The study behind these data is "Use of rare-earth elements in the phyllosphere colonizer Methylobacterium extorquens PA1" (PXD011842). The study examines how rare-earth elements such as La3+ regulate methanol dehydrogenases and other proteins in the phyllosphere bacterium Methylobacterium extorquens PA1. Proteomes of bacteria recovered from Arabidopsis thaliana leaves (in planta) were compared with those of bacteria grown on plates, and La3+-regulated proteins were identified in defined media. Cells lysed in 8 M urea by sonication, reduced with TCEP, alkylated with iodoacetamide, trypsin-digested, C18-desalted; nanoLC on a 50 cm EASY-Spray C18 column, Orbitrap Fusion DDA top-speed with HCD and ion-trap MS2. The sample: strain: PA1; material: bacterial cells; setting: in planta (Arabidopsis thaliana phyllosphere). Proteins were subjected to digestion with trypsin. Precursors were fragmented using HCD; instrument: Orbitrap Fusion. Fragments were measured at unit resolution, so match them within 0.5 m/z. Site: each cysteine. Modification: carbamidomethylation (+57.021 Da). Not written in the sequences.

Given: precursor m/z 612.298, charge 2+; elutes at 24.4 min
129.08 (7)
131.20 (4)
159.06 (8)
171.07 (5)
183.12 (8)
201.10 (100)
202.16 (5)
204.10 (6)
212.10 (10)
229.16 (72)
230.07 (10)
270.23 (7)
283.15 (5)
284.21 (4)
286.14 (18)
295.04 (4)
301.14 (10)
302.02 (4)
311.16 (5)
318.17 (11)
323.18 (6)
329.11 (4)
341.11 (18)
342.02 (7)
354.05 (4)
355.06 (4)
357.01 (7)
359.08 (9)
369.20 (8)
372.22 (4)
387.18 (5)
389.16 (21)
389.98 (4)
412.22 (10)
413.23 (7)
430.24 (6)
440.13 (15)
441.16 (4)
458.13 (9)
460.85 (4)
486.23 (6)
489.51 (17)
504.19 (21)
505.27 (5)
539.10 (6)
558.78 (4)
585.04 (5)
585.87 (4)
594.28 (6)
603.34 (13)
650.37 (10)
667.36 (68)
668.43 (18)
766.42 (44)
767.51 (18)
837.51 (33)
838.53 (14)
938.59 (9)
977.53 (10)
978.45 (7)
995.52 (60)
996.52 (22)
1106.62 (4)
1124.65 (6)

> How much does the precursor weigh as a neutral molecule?
A neutral mass of 1222.581 Da follows from (m/z − 1.00728) × 2.

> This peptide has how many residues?
It has 12 residues.

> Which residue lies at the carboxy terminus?
Lysine, symbol K.

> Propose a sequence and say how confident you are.
VEGTAVYDANGK
P(correct): 0.99
Alternatives: none in contention

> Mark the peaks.
mz,ion
129.08,y1-H2O
201.10,a2
204.10,y2
212.10,b2-NH3
229.16,b2
286.14,b3
301.14,y3-NH3
318.17,y3
369.20,b4-H2O
372.22,y4-NH3
387.18,b4
389.16,y4
389.98,y4 isotope
430.24,a5
440.13,b5-H2O
441.16,b5-H2O isotope
458.13,b5
486.23,y5-H2O
489.51,y10-H2O^2+
504.19,y5
505.27,y5 isotope
603.34,parent-H2O^2+
650.37,y6-NH3
667.36,y6
668.43,y6 isotope
766.42,y7
767.51,y7 isotope
837.51,y8
838.53,y8 isotope
938.59,y9
977.53,y10-H2O
995.52,y10
996.52,y10 isotope
1106.62,y11-H2O
1124.65,y11

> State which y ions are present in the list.
y2, y3, y4, y5, y6, y7, y8, y9, y10 and y11.

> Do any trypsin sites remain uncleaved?
None present.

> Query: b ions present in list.
b2, b3, b4 and b5.